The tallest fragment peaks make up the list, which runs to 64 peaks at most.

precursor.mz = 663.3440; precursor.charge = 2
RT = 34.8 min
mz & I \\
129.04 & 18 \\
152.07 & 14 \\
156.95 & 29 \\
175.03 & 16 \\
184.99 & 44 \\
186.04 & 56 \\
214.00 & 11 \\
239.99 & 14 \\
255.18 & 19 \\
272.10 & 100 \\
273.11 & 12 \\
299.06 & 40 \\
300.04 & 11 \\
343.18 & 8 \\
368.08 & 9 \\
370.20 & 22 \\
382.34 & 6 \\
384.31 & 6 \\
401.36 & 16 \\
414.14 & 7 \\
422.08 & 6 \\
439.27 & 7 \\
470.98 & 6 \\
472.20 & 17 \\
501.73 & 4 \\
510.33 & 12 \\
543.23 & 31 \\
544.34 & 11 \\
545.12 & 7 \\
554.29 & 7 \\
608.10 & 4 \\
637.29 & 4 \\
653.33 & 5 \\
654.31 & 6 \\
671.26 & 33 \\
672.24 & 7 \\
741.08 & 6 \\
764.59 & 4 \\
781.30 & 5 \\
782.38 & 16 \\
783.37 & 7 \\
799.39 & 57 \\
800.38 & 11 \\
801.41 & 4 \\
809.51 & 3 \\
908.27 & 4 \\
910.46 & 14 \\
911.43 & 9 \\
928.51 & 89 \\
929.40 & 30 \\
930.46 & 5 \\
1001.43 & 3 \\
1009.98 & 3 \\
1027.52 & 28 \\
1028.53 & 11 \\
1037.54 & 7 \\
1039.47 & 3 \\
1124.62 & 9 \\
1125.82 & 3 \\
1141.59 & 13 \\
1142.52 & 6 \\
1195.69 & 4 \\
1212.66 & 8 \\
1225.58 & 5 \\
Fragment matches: 272.10 (y2), 928.51 (y8), 799.39 (y7), 184.99 (b2), 299.06 (b3), 671.26 (y6), 543.23 (y5), 929.40 (y8 13C), 156.95 (a2 or y1-H2O), 1027.52 (y9), 370.20 (a4), 255.18 (y2-NH3), 472.20 (y4), 401.36 (y3), 782.38 (y7-NH3), 175.03 (y1), 910.46 (y8-H2O), 1141.59 (y10), 510.33 (b5-NH3), 1028.53 (y9 13C), 800.38 (y7 13C), 544.34 (y5 13C), 911.43 (y8-H2O 13C), 1212.66 (y11), 672.24 (y6 13C), 783.37 (b7), 1037.54 (b10-NH3), 1142.52 (y10 13C), 781.30 (y7-H2O), 653.33 (y6-H2O), 637.29 (b6-H2O)
Likeliest peptide: LANVEQQAAEPR
Certainty: 99%
PTMs: none
Molecular formula: C55H92N18O20
Cleavages seen: 11 of 11
Precursor neutral mass: 1324.673 Da
Stretches of unproven order: none

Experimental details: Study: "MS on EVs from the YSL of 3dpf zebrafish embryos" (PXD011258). Species: Danio rerio. The proteins underwent trypsin digestion. Instrument: LTQ Orbitrap; fragmentation: HCD. Expect fragment mass errors of up to 0.5 m/z.